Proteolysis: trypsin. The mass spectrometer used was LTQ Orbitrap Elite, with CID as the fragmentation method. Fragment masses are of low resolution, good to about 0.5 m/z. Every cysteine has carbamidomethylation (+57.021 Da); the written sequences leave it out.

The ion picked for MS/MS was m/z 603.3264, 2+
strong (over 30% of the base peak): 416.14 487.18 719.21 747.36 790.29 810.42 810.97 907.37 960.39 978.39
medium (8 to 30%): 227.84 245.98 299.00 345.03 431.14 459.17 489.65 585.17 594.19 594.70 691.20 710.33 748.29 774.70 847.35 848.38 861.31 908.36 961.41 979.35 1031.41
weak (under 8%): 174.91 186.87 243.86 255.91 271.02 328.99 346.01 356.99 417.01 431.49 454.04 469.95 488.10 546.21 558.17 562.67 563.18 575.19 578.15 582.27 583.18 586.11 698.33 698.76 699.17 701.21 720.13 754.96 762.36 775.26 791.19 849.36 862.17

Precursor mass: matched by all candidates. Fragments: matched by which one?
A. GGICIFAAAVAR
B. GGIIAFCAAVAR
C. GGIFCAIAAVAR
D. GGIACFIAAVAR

D, GGIACFIAAVAR. Matched fragment ions of the b and y series: 16 for A, 15 for B, 15 for C and 20 for D.

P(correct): 0.99
Ion assignments: 174.91 = y1; 245.98 = y2; 271.02 = a4; 299.00 = b4; 345.03 = y3; 416.14 = y4; 417.01 = y4 M+1; 431.14 = a5; 459.17 = b5; 487.18 = y5; 488.10 = y5 M+1; 489.65 = y9^2+; 546.21 = y10^2+; 578.15 = a6; 582.27 = y6-H2O; 594.19 = precursor-H2O^2+; 691.20 = a7; 701.21 = b7-H2O; 719.21 = b7; 720.13 = b7 M+1; 747.36 = y7; 748.29 = y7 M+1; 762.36 = a8; 790.29 = b8; 791.19 = b8 M+1; 861.31 = b9; 862.17 = b9 M+1; 907.37 = y8; 908.36 = y8 M+1; 960.39 = b10; 978.39 = y9; 979.35 = y9 M+1; 1031.41 = b11